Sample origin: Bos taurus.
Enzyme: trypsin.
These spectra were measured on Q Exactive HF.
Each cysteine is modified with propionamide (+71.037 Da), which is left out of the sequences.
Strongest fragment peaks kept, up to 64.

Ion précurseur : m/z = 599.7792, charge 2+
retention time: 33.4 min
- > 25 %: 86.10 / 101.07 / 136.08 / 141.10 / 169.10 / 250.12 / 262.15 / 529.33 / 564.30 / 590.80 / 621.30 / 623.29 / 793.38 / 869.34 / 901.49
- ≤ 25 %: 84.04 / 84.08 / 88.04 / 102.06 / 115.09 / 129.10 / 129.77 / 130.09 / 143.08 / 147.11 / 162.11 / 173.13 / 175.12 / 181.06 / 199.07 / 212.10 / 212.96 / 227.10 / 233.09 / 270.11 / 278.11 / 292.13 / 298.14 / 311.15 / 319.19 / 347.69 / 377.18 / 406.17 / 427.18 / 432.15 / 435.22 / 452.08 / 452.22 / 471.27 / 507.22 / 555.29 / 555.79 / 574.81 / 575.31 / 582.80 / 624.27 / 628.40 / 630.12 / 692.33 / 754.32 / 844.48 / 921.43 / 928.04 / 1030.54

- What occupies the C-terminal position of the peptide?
  The residue is arginine (R).

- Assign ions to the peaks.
  175.12 y1 +R, 262.15 y2 +S, 377.18 y3 +D, 621.30 y5 +PF, 311.15 y5^2, 692.33 y6 +A, 793.38 y7 +T, 921.43 y8 +Q, 278.11 b2 +NY, 406.17 b3 +Q, 507.22 b4 +T, 452.22 y8-H2O^2, 250.12 a2, 84.04 imm. Q-NH3, 88.04 imm. D, 101.07 imm. Q, 136.08 imm. Y

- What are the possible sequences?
  1. NYQTAPFDSR - 99%
Further peaks fit a co-eluting peptide: APEGTDVPLTAK/2 at m/z 599.82, with 147.11 y1, 169.10 b2, 298.14 b3, 319.19 y3, 529.33 y5, 628.40 y6, 1030.54 y10